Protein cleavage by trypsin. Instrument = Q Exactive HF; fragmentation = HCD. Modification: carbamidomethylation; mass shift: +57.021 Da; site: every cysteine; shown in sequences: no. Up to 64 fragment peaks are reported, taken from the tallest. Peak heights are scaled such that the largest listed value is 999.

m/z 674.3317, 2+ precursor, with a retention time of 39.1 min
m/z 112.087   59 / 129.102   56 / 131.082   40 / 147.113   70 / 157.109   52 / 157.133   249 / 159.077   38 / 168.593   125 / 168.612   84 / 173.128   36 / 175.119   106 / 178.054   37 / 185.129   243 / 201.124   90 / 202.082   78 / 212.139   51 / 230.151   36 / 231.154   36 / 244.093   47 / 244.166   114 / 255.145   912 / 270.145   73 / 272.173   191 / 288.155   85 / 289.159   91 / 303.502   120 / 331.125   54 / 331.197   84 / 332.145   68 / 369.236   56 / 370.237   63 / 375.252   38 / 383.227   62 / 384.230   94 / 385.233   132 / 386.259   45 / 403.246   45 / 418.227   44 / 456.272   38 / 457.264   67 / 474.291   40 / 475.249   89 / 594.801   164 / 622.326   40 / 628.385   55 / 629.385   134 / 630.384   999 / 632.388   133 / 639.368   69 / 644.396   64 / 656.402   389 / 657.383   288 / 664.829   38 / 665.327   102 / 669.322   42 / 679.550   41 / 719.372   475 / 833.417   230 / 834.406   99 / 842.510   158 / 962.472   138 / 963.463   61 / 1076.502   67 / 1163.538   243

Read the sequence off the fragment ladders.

Precursor record: m/z 674.3317 | charge 2+ | neutral mass 1346.649 Da.

Here is the y series, read from the C-terminus and starting from water plus a proton (19.018):
y1 147.113: +128.095 = K
y2 244.166: +97.053 = P
y3 331.197: +87.031 = S
y4 418.227: +87.030 = S
y5 475.249: +57.022 = G
y6 622.326: +147.077 = F
y7 719.372: +97.046 = P
y8 833.417: +114.045 = N
y9 962.472: +129.055 = E
y10 1076.502: +114.030 = N
y11 1163.538: +87.036 = S
From: last y ion; to: whole peptide (MH+); difference: 184.12 = possibly A + L/I

Combined: {184.12}SNENPFGSSPK. These steps give only the mass of each gap.

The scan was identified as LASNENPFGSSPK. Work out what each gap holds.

184.12 Da is LA, whose residues add up to 184.121.
The whole peptide comes to 1346.647 Da, against 1346.649 measured.

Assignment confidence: firm, 99%
Explained peaks: y1-H2O 129.10; y1 147.11; a2 157.13; b2 185.13; y2 244.17; int SNE 331.13; y3 331.20; y4 418.23; y5 475.25; y6 622.33; p-H2O++ 665.33; y7 719.37; y8 833.42; y9 962.47; y10 1076.50; y11 1163.54